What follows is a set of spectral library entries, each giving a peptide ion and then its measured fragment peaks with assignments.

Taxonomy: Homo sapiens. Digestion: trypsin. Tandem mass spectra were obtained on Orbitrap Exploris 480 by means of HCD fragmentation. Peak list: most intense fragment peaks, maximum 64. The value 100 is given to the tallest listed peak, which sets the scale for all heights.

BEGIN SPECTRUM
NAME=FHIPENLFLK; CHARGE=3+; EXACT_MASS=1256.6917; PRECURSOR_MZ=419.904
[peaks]
120.08 21 = immonium F
123.12 6
129.10 12 = y1-H2O
130.09 10 = y1-NH3
136.06 3
136.08 4
143.09 3
147.11 25 = y1
149.02 8
183.11 3
184.13 4
184.17 5
185.17 3
194.92 3
199.97 3
200.14 4
202.11 6
227.30 100
233.16 11 = int LF-CO
234.14 6
244.15 4
249.61 3
257.14 3 = a2
260.20 23 = y2
260.68 4 = y4^2
261.13 4
261.16 7 = int LF
264.17 7
268.11 4
285.13 34 = b2
298.66 4
298.68 7
301.18 3
304.95 3
305.21 9
312.66 4 = b5^2
313.18 5
335.01 3
340.81 3
341.14 6 = int PEN
369.70 4
375.20 5 = int NLF
376.20 20
398.22 67 = b3
399.54 3
401.99 5
402.12 8
403.71 6
407.27 27 = y3
444.26 6
454.23 5 = int IPEN
471.26 3
495.27 4 = b4
519.53 3
520.35 13 = y4
524.70 3
617.37 9 = y5-NH3
624.32 8 = b5
634.39 12 = y5
710.36 3 = a6
728.40 5
738.36 13 = b6
746.41 5 = y6-NH3
981.42 3
END SPECTRUM
How sure: 99%

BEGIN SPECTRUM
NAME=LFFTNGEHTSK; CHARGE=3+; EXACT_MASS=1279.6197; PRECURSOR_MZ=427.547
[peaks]
120.08 100 = immonium F
129.10 16 = y1-H2O
130.09 8 = y1-NH3
136.08 62
144.07 13
145.10 5
147.11 19 = y1
157.13 6
175.07 12
175.12 17
176.11 8
181.10 10
185.16 10
187.14 10
189.09 24
199.07 7
203.07 6
215.14 5
217.08 19
221.13 15
227.30 48
233.16 33 = a2
234.15 8 = y2
244.17 8
249.12 9
249.16 5
261.16 10 = b2
262.14 14
262.15 10
267.15 16
275.21 6
286.68 8
292.13 7
312.16 12
317.66 8
319.68 7
336.70 13
361.20 7
375.23 15
418.72 9
437.21 13 = y8^2
448.24 6
458.27 8
459.28 9
472.25 7 = y4
501.74 7 = y9-H2O^2
505.26 9
510.74 15 = y9^2
522.27 6
523.27 10
524.26 26
536.28 9
561.32 7
562.33 12
571.36 5
572.36 13
637.36 11
638.36 16
652.32 10
658.31 11 = y6
729.35 8
772.36 22 = y7
828.42 6
873.41 21 = y8
END SPECTRUM
How sure: 99%

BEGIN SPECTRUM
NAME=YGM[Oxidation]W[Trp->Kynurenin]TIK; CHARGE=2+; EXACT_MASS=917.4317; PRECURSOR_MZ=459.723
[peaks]
120.08 38
123.12 3
129.10 23 = y1-H2O
130.09 15 = y1-NH3
136.08 100 = immonium Y
143.12 2
147.11 49 = y1
148.08 2
149.04 2
167.06 2
173.13 17
187.14 3
193.10 7 = a2
201.12 40
202.11 2
205.06 2 = int GM[Oxidation]
207.11 2
216.12 16
221.09 3
221.09 8 = b2
225.04 4
227.18 2
227.29 10
227.30 42
239.09 4
242.19 6 = y2-H2O
246.13 2
249.16 3
260.20 56 = y2
269.19 5
274.12 7
279.60 2
294.18 2
295.10 3
299.06 2
314.21 11
314.67 35
321.16 3
338.12 3 = int M[Oxidation]W[Trp->Kynurenin]
341.15 2
346.18 2
354.16 2
361.24 6 = y3
362.17 2
368.13 5 = b3
373.28 3
385.15 2
388.21 6
395.14 3 = int GM[Oxidation]W[Trp->Kynurenin]
419.21 4
427.72 5 = p-CH4SO^2
442.24 2
523.29 4
531.29 5
534.29 3 = y4-NH3
543.75 2
551.32 8 = y4
628.34 42
634.36 7 = y5-CH4SO
641.24 2 = b5-H2O
652.32 2
691.38 21 = y6-CH4SO
698.35 10 = y5
755.38 43 = y6
END SPECTRUM
How sure: 90%

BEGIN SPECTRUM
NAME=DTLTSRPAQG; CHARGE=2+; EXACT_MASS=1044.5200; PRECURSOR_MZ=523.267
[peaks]
129.10 28
130.05 3
130.09 7
136.08 9
144.07 10
147.11 8
173.13 5
187.07 6 = y2-NH3
187.14 6 = int TL-CO
189.09 32 = a2
197.09 4
199.07 14 = b2-H2O
200.14 4
201.09 5
204.10 5 = y2
215.14 7 = int TL
217.08 37 = b2
223.16 4
225.12 4
227.29 96
227.30 11
230.15 3
242.15 4
249.10 7
251.15 10
284.16 8
294.15 4
299.06 4
301.06 5
312.16 22 = b3-H2O
330.17 5 = b3
350.15 3
358.21 4
360.20 4
366.69 7
372.19 6 = y4
383.20 3
406.22 10 = y8-H2O^2
423.23 4
431.21 3 = b4
456.75 3 = y9-H2O^2
475.23 6
491.26 3
494.23 4
505.25 4
514.26 17 = p-H2O^2
528.29 6 = y5
604.27 13
615.32 37 = y6
641.34 4
648.31 4
674.35 10 = b6
680.32 4
687.30 3
695.37 3
698.36 3 = y7-H2O
699.34 6 = y7-NH3
716.37 100 = y7
732.36 5
796.42 3
803.43 9
811.44 3 = y8-H2O
829.45 41 = y8
842.44 5 = b8
END SPECTRUM
How sure: 99%

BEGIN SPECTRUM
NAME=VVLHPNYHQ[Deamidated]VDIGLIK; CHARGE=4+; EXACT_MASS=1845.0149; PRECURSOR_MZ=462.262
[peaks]
120.08 27
129.10 17 = y1-H2O
130.09 12 = y1-NH3
136.08 10 = immonium Y
147.11 34 = y1
166.06 15
171.15 48 = a2
185.16 13 = int VL-CO
199.14 16 = b2
212.10 9 = int PN
213.16 5 = int VL
223.16 16 = int LH-CO
227.30 40
233.16 42
234.12 17
235.12 5 = int HP
251.15 55 = int LH
260.20 14 = y2
261.16 16
272.17 7
350.22 21 = int VLH
359.03 10
375.20 8
389.67 7
417.22 8
421.29 4
429.09 14
430.30 16 = y4
431.22 5
435.23 10
445.12 5
466.59 9 = y12^3
480.76 7 = b8^2
495.74 9
512.23 5 = int HPNY
512.27 42 = y13^3
512.30 7 = y9^2
543.39 15 = y5
545.28 9 = b9^2
548.32 15
549.97 24 = y14^3
581.77 8
582.99 43 = y15^3
602.79 7
638.31 10
641.27 8 = int PNYHQ[Deamidated]
650.85 9 = y11^2
652.33 14 = b11^2
658.41 15 = y6
662.36 55
687.84 16
699.37 100 = y12^2
737.38 9 = b13^2
757.48 15 = y7
758.90 9 = y13-H2O^2
767.90 11 = y13^2
768.41 11 = y13^2+i
809.43 25
855.36 12
886.52 11 = y8
1023.58 6 = y9
1025.47 7
1138.55 8
1186.64 6 = y10
END SPECTRUM
How sure: 99%